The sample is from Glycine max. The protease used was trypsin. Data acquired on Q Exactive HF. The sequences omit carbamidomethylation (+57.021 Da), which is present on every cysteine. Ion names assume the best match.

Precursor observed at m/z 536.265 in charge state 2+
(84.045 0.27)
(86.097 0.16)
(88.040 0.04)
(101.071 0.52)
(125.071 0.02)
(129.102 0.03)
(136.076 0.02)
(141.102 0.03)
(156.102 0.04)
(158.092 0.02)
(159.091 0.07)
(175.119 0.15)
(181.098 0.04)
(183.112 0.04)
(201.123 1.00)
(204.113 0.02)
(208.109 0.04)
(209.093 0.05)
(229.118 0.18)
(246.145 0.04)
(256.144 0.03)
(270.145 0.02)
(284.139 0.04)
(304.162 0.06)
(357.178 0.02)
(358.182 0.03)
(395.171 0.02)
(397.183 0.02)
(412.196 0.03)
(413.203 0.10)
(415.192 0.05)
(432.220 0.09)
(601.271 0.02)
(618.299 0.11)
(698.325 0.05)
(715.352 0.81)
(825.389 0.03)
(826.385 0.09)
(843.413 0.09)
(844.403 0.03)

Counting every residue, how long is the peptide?
Residues: 8.

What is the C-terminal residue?
R (arginine).

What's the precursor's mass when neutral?
The m/z less the proton mass (1.00728), all multiplied by 2, is 1070.515 Da.

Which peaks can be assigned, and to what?
y1 175.119, y2 304.162, y3 432.220, y4 618.299, y5 715.352, y5++ 358.182, y6 843.413, b2 229.118, b3 357.178, y1-NH3 158.092, y3-NH3 415.192, y4-NH3 601.271, y5-NH3 698.325, y6-NH3 826.385, y6-H2O++ 413.203, a1 88.040, a2 201.123, int PW-CO 256.144, int PW 284.139, int QPW 412.196, imm. E-H2O 84.045, imm. L/I 86.097, imm. Q 101.071, imm. W 159.091

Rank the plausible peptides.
{"DIQPWQER": "high, 99%"}